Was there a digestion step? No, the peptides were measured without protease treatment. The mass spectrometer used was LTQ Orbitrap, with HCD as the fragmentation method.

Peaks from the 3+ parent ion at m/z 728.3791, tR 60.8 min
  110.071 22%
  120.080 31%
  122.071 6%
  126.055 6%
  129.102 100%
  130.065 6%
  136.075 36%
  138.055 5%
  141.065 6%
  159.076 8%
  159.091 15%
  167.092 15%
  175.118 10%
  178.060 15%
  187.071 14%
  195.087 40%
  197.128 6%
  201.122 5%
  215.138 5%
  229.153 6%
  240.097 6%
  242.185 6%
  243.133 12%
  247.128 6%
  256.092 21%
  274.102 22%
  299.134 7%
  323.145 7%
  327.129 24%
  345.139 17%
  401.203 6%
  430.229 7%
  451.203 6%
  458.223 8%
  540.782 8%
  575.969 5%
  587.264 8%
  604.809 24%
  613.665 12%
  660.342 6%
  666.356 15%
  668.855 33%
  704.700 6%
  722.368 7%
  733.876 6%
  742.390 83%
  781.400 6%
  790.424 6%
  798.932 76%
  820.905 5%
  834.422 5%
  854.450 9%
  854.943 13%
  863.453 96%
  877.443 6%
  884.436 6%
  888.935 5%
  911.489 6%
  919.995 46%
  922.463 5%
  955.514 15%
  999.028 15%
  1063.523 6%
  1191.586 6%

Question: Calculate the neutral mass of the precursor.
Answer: A neutral mass of 2182.115 Da follows from (m/z − 1.00728) × 3.

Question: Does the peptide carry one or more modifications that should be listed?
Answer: No reportable modification.

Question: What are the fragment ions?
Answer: 175.118 = y1+; 540.782 = y10++; 604.809 = y11++; 668.855 = y12++; 742.390 = y13++; 798.932 = y14++; 863.453 = y15++; 919.995 = y16++; 955.514 = y17++; 999.028 = y18++; 666.356 = y18+++; 704.700 = y19+++; 187.071 = b2+; 274.102 = b3+; 345.139 = b4+; 458.223 = b5+; 587.264 = b6+; 834.422 = y7-NH3+; 1063.523 = y10-NH3+; 1191.586 = y11-NH3+; 660.342 = y12-NH3++; 733.876 = y13-NH3++; 790.424 = y14-NH3++; 854.450 = y15-H2O++; 854.943 = y15-NH3++; 911.489 = y16-NH3++; 256.092 = b3-H2O+; 327.129 = b4-H2O+; 159.076 = a2+; 430.229 = a5+; 722.368 = precursor-H2O+++; 215.138 = int. LE-CO; 243.133 = int. LE; 401.203 = int. SALE; 120.080 = immonium F

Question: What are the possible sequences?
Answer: {"ADSALEIFKQASAFSRASQR": "99%"}